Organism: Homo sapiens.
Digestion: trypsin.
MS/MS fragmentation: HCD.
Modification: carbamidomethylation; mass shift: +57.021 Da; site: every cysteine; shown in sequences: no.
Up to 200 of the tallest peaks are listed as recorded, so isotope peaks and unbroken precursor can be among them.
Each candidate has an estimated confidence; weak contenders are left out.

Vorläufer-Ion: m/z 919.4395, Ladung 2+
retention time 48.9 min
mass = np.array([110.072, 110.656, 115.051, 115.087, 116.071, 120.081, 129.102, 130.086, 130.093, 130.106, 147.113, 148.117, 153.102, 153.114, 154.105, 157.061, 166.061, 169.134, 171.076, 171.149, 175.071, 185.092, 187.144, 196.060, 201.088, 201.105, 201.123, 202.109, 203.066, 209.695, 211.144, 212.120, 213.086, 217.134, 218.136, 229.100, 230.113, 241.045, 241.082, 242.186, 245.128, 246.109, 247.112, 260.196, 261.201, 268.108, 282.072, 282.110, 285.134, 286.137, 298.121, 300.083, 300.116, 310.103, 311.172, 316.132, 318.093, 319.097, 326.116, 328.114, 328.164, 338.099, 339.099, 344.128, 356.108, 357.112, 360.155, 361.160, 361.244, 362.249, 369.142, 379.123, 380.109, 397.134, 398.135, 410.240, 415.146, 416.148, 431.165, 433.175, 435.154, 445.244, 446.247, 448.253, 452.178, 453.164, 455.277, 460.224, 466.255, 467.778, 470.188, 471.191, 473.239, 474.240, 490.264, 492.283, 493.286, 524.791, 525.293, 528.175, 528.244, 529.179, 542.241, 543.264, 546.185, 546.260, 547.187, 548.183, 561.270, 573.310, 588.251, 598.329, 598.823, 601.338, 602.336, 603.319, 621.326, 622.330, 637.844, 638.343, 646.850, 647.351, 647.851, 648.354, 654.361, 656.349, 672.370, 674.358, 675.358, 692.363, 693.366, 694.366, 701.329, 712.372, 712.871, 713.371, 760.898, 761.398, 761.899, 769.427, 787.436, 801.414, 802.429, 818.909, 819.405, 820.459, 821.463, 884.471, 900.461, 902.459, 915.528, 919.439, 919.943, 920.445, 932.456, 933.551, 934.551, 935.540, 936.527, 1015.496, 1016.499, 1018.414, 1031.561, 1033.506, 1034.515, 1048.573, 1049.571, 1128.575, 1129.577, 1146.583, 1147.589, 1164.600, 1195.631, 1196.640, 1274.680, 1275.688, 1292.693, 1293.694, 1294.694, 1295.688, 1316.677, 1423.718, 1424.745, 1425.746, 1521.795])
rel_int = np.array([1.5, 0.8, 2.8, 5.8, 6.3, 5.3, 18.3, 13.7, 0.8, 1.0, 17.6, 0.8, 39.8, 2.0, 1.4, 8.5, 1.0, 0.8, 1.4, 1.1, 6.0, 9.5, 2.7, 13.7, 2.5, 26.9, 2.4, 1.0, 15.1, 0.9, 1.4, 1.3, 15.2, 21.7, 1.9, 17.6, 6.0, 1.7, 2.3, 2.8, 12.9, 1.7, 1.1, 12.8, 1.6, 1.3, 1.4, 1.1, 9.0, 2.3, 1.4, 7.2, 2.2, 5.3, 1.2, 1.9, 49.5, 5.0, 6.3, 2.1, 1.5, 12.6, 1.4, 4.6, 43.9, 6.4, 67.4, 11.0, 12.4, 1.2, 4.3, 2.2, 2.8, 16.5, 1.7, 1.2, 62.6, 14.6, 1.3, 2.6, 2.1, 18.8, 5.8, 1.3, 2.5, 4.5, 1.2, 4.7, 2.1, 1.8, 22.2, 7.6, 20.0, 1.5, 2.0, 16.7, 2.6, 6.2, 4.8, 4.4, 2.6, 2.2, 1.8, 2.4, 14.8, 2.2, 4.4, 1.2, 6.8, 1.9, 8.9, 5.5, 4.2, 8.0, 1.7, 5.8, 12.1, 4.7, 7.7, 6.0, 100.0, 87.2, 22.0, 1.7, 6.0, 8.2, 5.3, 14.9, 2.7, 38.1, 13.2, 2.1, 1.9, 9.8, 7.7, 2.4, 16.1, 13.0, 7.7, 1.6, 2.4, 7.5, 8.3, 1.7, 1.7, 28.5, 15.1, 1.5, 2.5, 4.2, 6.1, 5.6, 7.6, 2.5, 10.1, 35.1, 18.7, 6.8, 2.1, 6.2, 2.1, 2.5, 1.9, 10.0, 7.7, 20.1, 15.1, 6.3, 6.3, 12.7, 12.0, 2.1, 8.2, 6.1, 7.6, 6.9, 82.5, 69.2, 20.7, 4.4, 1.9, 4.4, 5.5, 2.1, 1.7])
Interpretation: SDDPMPFDIKAEMTLK, probability 99%
Molecular formula: C80H128N18O27S2
Theoretical neutral mass: 1836.8638 Da
Share of listed intensity explained: 74%
Protein match: Carbonyl reductase [NADPH] 3 (CBR3, O75828)
Location: 97-112
Species: Homo sapiens
Precursor neutral mass: 1836.864 Da
Residues whose order the peaks leave open: S1-D2
Fragment matches:
m/z 646.850: y(11)++
m/z 647.351: y(11)++ 13C
m/z 1292.693: y(11)
m/z 1293.694: y(11) 13C
m/z 360.155: internal-PFD
m/z 415.146: b(4)
m/z 318.093: b(3)
m/z 692.363: y(6)
m/z 933.551: y(8)
m/z 820.459: y(7)
m/z 201.105: internal-PM-CO
m/z 647.851: y(11)++ 13C2
m/z 217.134: internal-PF-CO
m/z 1294.694: y(11) 13C2
m/z 1048.573: y(9)
m/z 473.239: internal-PFDI
m/z 934.551: y(8) 13C
m/z 129.102: y(1)-H2O
m/z 147.113: y(1)
m/z 229.100: internal-PM
m/z 492.283: y(4)
m/z 397.134: b(4)-H2O
m/z 760.898: y(13)++
m/z 213.086: internal-DP
m/z 203.066: b(2)
m/z 1049.571: y(9) 13C
m/z 821.463: y(7) 13C
m/z 674.358: y(6)-H2O
m/z 546.185: b(5)
m/z 416.148: b(4) 13C
m/z 130.086: y(1)-NH3
m/z 693.366: y(6) 13C
m/z 761.398: y(13)++ 13C
m/z 245.128: internal-PF
m/z 260.196: y(2)
m/z 361.244: y(3)
m/z 621.326: y(5)
m/z 361.160: internal-PFD 13C
m/z 712.372: y(12)++
m/z 185.092: internal-DP-CO
m/z 588.251: internal-PMPFD
m/z 1195.631: y(10)
m/z 601.338: internal-PFDIK
m/z 637.844: y(11)-H2O++
m/z 712.871: y(12)++ 13C
m/z 761.899: y(13)++ 13C2
m/z 919.943: p++ 13C
m/z 1274.680: y(11)-H2O
m/z 300.083: b(3)-H2O
m/z 1275.688: y(11)-H2O 13C
m/z 524.791: y(9)++
m/z 1196.640: y(10) 13C
m/z 915.528: y(8)-H2O
m/z 175.071: a(2)
m/z 638.343: y(11)-H2O++ 13C
m/z 603.319: y(5)-H2O
m/z 919.439: p++
m/z 598.329: y(10)++
m/z 672.370: internal-PFDIKA
m/z 120.081: imm(F)
m/z 319.097: b(3) 13C
m/z 525.293: y(9)++ 13C
m/z 460.224: internal-KAEM
m/z 622.330: y(5) 13C
m/z 344.128: internal-DPM
m/z 1423.718: y(12)
m/z 547.187: b(5) 13C
m/z 1295.688: y(11) 13C3
m/z 528.175: b(5)-H2O
m/z 242.186: y(2)-H2O
m/z 675.358: y(6)-H2O 13C
m/z 433.175: internal-AEMT
m/z 493.286: y(4) 13C
m/z 201.088: internal-AE
m/z 1018.414: b(9)
m/z 920.445: p++ 13C2
m/z 713.371: y(12)++ 13C2
m/z 529.179: b(5)-H2O 13C
m/z 328.114: internal-DDP
m/z 694.366: y(6) 13C2
m/z 701.329: internal-PMPFDI
m/z 218.136: internal-PF-CO 13C
m/z 398.135: b(4)-H2O 13C
m/z 602.336: internal-PFDIK 13C
m/z 648.354: y(11)++ 13C3
m/z 261.201: y(2) 13C
m/z 474.240: internal-PFDI 13C
m/z 362.249: y(3) 13C
m/z 202.109: internal-PM-CO 13C
m/z 130.106: y(1)-H2O 13C
m/z 148.117: y(1) 13C